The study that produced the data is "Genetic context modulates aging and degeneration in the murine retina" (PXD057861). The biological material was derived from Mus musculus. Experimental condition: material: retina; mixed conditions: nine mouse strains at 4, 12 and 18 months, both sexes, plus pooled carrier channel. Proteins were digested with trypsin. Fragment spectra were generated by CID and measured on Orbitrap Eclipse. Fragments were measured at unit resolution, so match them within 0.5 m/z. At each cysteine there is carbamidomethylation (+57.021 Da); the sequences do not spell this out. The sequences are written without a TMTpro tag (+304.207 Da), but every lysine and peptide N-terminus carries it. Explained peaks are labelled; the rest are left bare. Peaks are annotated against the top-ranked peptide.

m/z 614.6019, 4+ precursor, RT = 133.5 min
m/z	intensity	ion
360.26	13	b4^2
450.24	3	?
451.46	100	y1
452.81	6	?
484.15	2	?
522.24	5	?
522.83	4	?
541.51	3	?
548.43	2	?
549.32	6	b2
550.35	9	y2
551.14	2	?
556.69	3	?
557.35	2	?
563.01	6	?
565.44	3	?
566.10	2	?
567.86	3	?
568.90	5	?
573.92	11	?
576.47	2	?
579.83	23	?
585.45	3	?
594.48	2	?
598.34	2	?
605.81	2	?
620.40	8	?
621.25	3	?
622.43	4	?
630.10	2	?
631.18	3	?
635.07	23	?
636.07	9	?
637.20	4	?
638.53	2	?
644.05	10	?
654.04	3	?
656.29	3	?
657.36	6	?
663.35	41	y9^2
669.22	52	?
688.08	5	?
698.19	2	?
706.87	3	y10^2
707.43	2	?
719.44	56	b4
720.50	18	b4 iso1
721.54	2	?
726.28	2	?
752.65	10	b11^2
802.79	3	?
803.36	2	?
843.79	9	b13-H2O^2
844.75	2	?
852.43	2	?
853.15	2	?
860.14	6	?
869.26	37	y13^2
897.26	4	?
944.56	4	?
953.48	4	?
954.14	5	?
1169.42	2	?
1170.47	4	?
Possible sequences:
1) LMAVPNLSMLETVDSVK - 99%
Calculated monoisotopic mass: 2454.3723 Da
Precursor error: +2.5 ppm
Matched intensity: 51%
Protein match: Pyridoxal phosphate homeostasis protein (Plpbp, Q9Z2Y8)
Species: Mus musculus
Neutral mass: 2454.378 Da
Order taken from the database: L1-M2, A3-V4, P5-L7, M9-E11, T12-S15